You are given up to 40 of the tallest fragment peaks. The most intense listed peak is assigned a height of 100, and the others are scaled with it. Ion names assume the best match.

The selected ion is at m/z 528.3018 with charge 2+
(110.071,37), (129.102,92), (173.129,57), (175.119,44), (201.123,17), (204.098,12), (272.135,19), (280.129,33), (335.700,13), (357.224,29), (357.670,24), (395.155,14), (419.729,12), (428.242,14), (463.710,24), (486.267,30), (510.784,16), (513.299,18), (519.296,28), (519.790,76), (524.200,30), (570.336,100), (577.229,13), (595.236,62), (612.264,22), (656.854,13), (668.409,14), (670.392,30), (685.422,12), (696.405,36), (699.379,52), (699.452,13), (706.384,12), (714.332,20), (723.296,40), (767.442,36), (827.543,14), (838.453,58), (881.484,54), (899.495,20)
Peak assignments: 570.336 [y5], 519.790 [parent-NH3++], 838.453 [y7-NH3], 173.129 [a2], 881.484 [b8], 699.379 [y6], 175.119 [y1], 767.442 [b7], 696.405 [b6], 486.267 [b4], 357.224 [b3], 519.296 [parent-H2O++], 272.135 [y2-NH3], 201.123 [b2], 428.242 [y7++], 668.409 [a6], 419.729 [y7-NH3++]
Shortlist: {"SIREPIANR": "near certain"}
Elemental formula: C44H78N16O14
Mass error: +0.7 ppm
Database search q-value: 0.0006
Precursor neutral mass: 1054.589 Da
Residues whose order the peaks leave open: S1-I2, P5-I6

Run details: Sample species: Homo sapiens. Recorded for this sample: extract: HLA-I bound peptides (immunoprecipitation). Was there a digestion step? No, the peptides were measured without protease treatment. Fragmentation was carried out by HCD, with Orbitrap Fusion Lumos as the instrument.